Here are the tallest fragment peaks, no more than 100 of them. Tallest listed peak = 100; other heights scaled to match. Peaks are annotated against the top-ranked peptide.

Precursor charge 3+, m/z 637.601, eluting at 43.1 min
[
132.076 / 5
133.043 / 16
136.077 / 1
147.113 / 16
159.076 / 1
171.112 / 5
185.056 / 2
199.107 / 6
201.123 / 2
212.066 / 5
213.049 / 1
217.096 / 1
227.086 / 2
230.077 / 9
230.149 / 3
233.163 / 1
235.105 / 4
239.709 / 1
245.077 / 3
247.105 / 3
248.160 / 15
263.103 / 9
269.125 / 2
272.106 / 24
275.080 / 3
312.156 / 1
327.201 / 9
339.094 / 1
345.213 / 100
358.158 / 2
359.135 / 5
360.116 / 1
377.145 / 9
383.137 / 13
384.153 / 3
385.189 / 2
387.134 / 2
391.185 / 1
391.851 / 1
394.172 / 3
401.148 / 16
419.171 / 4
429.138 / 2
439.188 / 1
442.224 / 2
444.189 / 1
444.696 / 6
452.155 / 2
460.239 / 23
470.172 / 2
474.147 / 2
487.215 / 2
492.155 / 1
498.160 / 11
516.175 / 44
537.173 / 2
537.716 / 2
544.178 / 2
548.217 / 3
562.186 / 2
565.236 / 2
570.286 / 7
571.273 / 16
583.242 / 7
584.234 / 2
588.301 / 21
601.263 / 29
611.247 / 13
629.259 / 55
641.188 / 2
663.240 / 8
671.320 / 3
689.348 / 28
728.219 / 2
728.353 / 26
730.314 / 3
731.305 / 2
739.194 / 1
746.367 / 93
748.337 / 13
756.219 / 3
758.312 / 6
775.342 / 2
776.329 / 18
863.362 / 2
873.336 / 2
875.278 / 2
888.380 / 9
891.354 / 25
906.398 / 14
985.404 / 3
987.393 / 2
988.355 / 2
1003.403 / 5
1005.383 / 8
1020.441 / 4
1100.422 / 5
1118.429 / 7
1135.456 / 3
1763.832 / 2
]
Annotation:
147.113 → y1 +K
248.160 → y2 +T
345.213 → y3 +P
460.239 → y4 +D
588.301 → y5 +Q
689.348 → y6 +T
746.367 → y7 +G
906.398 → y8 +C[+57.0215]
1020.441 → y9 +N
272.106 → b2 +C[+39.9949]K
401.148 → b3 +E
516.175 → b4 +D
629.259 → b5 +I
776.329 → b6 +F
891.354 → b7 +D
230.149 → y2-H2O
327.201 → y3-H2O
570.286 → y5-H2O
571.273 → y5-NH3
728.353 → y7-H2O
888.380 → y8-H2O
444.696 → y8-H2O^2
383.137 → b3-H2O
498.160 → b4-H2O
611.247 → b5-H2O
758.312 → b6-H2O
873.336 → b7-H2O
987.393 → b8-H2O
601.263 → a5
748.337 → a6
863.362 → a7
159.076 → internal GT
171.112 → internal PT-CO
199.107 → internal PT
230.077 → internal DN
235.105 → internal FD-CO
245.077 → internal ED
263.103 → internal FD
275.080 → internal NC[+57.0215]
358.158 → internal EDI
377.145 → internal FDN
537.173 → internal FDNC[+57.0215]
133.043 → imm(C(cam))
Potential peptides:
  C[+39.9949]KEDIFDNC[+57.0215]GTQDPTK: fair
Neutral mass: 1909.781 Da

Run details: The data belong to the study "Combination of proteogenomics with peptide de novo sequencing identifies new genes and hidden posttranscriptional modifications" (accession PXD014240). The sample material stems from Sordaria macrospora. Experimental condition: strain: R19027 (wild type); genotype: wild type; genome: PRJNA391581; material: mycelium; time: 7 days; medium: BMM liquid medium; method: trypsin digestion, pH 8. Proteins were digested with trypsin.